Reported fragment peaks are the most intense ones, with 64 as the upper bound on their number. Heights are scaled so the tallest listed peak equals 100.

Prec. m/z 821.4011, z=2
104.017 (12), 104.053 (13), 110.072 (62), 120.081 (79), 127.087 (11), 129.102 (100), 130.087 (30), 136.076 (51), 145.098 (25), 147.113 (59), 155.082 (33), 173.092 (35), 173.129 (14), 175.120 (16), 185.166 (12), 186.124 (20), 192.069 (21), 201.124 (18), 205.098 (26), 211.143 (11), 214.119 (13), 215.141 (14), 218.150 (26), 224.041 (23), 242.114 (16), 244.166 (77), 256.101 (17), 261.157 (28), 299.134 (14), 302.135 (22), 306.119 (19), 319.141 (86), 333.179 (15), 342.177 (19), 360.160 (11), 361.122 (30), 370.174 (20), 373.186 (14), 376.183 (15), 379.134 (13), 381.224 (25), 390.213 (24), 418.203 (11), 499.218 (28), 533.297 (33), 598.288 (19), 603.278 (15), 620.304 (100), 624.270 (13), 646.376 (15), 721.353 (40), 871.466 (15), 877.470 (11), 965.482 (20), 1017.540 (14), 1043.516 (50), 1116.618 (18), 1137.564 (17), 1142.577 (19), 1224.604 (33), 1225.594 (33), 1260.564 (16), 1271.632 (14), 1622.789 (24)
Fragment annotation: y1 147.11; y2 261.16; y3 376.18; y5 620.30; y6 721.35; y8 965.48; y10 1137.56; y11 1224.60; b2 205.10; b3 319.14; b4 418.20; y1-H2O 129.10; y1-NH3 130.09; y5-NH3 603.28; a4 390.21; immonium M 104.05; immonium F 120.08
Peptide candidates:
  FGNVSTAMITPFDNK | very high
Precursor error: +0.5 ppm; Explained intensity: 40%; Taxon: Bacillus subtilis; Specificity: one end was not made by the enzyme; Residues the ladder does not order: F1-G2, T6-A7, M8-I9, P11-F12

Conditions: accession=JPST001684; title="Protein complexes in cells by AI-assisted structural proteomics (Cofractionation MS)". The sample is from Bacillus subtilis subsp. subtilis str. 168. The sample: strain: 168. Digested with trypsin. The instrument in this experiment was Q Exactive.